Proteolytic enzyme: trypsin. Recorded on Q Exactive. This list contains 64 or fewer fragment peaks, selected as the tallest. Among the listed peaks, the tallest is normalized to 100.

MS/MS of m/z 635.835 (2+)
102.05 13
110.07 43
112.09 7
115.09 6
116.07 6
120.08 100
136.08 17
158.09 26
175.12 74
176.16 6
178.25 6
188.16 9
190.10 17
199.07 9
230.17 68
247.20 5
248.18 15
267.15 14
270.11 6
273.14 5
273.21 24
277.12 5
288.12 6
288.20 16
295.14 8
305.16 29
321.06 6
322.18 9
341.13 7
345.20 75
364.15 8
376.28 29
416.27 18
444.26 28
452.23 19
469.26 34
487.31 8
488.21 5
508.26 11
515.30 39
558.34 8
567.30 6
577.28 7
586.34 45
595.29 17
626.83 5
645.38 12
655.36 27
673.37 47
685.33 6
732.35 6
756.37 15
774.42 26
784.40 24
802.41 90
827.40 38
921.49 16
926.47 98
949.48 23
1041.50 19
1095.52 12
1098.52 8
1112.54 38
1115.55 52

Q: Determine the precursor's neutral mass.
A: Subtract 1.00728 from the m/z and multiply the result by 2: 1269.655 Da.

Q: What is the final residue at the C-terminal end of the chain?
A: Arginine (R)

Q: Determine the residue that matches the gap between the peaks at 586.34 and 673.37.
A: That is a gap of 87.03, so it matches serine (S) (residue mass 87.03).

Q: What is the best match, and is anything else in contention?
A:
#1 (tmt)-DVAASEFFR (0.99)

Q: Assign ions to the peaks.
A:
y1: 175.12
y3: 469.26
y5: 685.33
y6: 756.37
y7: 827.40
y8: 926.47
b1: 345.20
b2: 444.26
b3: 515.30
b4: 586.34
b5: 673.37
b6: 802.41
b7: 949.48
y1-17: 158.09
y2-17: 305.16
y3-17: 452.23
b5-18: 655.36
b6-18: 784.40
a2: 416.27
a3: 487.31
a4: 558.34
a5: 645.38
a6: 774.42
a7: 921.49
precursor-18(2+): 626.83
int FF-28: 267.15
int ASE-18: 270.11
int EF: 277.12
int ASE: 288.12
int FF: 295.14
int SEF: 364.15
E immonium: 102.05
R-17 immonium: 112.09
F immonium: 120.08
whole tag: 230.17

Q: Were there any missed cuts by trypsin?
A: No site was missed.

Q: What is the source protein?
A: Alpha-enolase (ENO1, P06733), residues 245 to 253.

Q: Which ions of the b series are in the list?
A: b1, b2, b3, b4, b5, b6 and b7.